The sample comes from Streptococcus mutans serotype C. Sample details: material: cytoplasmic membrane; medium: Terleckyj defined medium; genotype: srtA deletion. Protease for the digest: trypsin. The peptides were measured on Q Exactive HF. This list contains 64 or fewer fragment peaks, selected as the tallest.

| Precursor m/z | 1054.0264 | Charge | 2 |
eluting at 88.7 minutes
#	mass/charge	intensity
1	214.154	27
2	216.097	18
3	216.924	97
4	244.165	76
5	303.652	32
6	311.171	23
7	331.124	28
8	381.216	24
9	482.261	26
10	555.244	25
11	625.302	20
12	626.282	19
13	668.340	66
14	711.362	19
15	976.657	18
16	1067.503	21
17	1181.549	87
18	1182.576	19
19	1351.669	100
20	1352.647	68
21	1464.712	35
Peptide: QLSQDALGINGDQVWTYAK (confidence 90%)
Modifications: none
Precursor mass error: +0.0 ppm
Matched intensity: 57%
Protein match: Dextranase (dexA, Q54443)
Protein positions: 610-628
Precursor neutral mass: 2106.038 Da
Order taken from the database: Q1-L7, G8-I9, G11-V14, Y17-K19
Annotation: a(2) at 214.154, int SQ at 216.097, b(3)-H2O at 311.171, int SQD at 331.124, y(3) at 381.216, y(4) at 482.261, b(5)-NH3 at 555.244, b(6)-H2O at 625.302, b(6)-NH3 at 626.282, y(5) at 668.340, y(9) at 1067.503, y(10) at 1181.549, y(12) at 1351.669